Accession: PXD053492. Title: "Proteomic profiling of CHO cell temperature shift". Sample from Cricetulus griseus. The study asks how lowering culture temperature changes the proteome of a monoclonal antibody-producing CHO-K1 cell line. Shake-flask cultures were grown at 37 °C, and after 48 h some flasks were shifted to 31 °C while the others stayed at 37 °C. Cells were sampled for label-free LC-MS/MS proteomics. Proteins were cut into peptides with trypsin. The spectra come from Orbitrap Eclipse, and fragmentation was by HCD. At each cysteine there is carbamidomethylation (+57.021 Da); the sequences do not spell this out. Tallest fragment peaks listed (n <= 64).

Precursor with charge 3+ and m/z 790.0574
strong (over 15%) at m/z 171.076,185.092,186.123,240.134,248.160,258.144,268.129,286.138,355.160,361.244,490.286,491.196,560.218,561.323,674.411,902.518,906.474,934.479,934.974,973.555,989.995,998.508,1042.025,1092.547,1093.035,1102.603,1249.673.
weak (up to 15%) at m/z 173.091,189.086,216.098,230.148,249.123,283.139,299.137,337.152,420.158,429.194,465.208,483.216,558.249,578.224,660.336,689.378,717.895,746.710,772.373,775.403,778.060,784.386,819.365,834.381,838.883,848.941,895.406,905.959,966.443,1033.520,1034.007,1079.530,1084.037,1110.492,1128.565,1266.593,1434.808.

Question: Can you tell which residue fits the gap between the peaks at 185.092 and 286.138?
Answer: The distance between the peaks is 101.046, which fits the residue mass of threonine (T), 101.048.

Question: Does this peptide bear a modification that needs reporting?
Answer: Yes, specifically acetylation on the N-terminus.

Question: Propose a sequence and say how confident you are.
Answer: {"[Acetyl]-AATSQGNFDGKFEALDLAELTK": "99%"}

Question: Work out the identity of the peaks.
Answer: {"934.97": "y17²⁺ iso1", "934.48": "y17²⁺", "1042.03": "y19²⁺", "185.09": "b2", "973.56": "y9", "355.16": "b4-H2O", "286.14": "b3", "902.52": "y8", "1249.67": "y11", "990.00": "y18-NH3²⁺", "674.41": "y6", "1102.60": "y10", "248.16": "y2", "268.13": "b3-H2O", "561.32": "y5", "490.29": "y4", "361.24": "y3", "998.51": "y18²⁺", "1092.55": "y20²⁺", "258.14": "a3", "186.12": "GK internal", "171.08": "TS-H2O internal", "216.10": "SQ internal", "848.94": "y15²⁺", "717.90": "y13²⁺", "819.37": "b8", "905.96": "y16²⁺", "558.25": "b6", "784.39": "parent-NH3³⁺", "689.38": "y12²⁺", "189.09": "TS internal", "775.40": "y14²⁺", "1266.59": "b12", "1434.81": "y13", "483.22": "b5-H2O", "1033.52": "y19-NH3²⁺", "838.88": "b16-H2O²⁺", "429.19": "EALD internal", "895.41": "b17-H2O²⁺", "173.09": "AT internal", "230.15": "y2-H2O", "1084.04": "y20-NH3²⁺"}

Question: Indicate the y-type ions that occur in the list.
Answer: y2, y3, y4, y5, y6, y8, y9, y10, y11, y12, y13, y14, y15, y16, y17, y18, y19 and y20.